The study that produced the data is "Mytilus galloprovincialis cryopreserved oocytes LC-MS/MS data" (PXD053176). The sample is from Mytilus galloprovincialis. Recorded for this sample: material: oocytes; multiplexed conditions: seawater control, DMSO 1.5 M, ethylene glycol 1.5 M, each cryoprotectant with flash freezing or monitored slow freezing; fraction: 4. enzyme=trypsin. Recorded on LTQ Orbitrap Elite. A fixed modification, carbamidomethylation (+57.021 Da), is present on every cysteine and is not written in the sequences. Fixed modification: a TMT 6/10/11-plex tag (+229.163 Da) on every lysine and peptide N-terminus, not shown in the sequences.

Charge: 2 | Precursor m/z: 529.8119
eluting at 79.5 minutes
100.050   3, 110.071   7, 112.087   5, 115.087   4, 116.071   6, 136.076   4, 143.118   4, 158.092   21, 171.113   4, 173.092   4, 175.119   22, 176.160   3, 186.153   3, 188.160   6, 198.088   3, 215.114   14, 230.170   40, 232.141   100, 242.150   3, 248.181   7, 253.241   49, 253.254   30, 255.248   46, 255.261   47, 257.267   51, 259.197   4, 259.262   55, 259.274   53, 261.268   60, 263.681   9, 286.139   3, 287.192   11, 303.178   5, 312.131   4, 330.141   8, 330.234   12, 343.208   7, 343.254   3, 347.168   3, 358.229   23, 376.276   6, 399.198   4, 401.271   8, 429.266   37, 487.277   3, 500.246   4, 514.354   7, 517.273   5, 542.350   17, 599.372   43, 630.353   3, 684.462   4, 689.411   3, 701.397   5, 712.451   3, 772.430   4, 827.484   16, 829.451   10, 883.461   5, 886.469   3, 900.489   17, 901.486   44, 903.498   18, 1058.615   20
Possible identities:
- GAALGLDGR (99%)
Precursor error: +0.9 ppm; Share of listed intensity explained: 43%; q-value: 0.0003; Protein's organism: Mytilus galloprovincialis; Neutral mass: 1057.609 Da
Ions assigned:
  112.087 imm R-NH3
  158.092 y1-NH3
  175.119 y1
  215.114 y2-NH3
  230.170 tag ion
  232.141 y2
  242.150 int. ALG
  259.197 a1
  286.139 int. GLD
  287.192 b1
  330.141 y3-NH3
  330.234 a2
  347.168 y3
  358.229 b2
  401.271 a3
  429.266 b3
  500.246 y5-NH3
  514.354 a4
  517.273 y5
  542.350 b4
  599.372 b5
  630.353 y6
  684.462 a6
  701.397 y7
  712.451 b6
  772.430 y8
  827.484 b7
  1058.615 precursor